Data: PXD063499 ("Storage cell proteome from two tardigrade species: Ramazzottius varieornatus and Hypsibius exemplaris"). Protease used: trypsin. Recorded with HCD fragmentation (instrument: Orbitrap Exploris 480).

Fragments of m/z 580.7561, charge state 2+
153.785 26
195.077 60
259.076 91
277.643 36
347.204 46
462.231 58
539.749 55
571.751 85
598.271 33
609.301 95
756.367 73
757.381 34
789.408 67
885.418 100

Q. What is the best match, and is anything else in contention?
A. QM(+15.99)EFFDATR - 99%

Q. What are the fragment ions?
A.
m/z 259.08: b2-NH3
m/z 347.20: y3
m/z 462.23: y4
m/z 571.75: prec-H2O²⁺
m/z 609.30: y5
m/z 756.37: y6
m/z 885.42: y7